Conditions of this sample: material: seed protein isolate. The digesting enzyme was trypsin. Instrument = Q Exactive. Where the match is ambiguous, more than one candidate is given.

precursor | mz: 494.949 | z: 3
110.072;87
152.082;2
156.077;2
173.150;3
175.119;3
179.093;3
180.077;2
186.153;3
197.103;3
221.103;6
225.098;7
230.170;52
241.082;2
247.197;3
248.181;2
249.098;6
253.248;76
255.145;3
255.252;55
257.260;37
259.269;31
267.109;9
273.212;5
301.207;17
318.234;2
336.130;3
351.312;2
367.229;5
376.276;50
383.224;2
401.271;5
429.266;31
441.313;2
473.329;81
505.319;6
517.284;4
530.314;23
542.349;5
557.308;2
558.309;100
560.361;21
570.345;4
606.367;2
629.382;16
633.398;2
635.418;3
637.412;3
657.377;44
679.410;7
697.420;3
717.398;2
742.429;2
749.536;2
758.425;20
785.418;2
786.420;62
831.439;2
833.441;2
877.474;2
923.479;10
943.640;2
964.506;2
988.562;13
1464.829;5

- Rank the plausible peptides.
  [TMT6plex]-AQEVEHSPK[TMT6plex] (prob. 0.99)

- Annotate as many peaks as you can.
  558.309  b(3)
110.072  immonium H
473.329  y(2)
786.420  b(5)
230.170  cleaved tag
376.276  y(1)
657.377  b(4)
429.266  b(2)
530.314  a(3)
560.361  y(3)
758.425  a(5)
301.207  b(1)
629.382  a(4)
923.479  b(6)
267.109  internal EH
679.410  y(4)-H2O
225.098  internal HS
249.098  internal EH-H2O
273.212  a(1)
542.349  y(3)-H2O
401.271  a(2)
697.420  y(4)
197.103  internal HS-CO

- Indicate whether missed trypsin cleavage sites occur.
  Zero.

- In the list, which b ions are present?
  b1, b2, b3, b4, b5 and b6.

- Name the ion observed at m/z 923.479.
  The ion b(6) accounts for m/z 923.479: the first 6 residues (AQEVEH), charge 1+.

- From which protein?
  Poly [ADP-ribose] polymerase (KIW84_074439, A0A9D4VTX5, Pisum sativum), residues 31 to 39.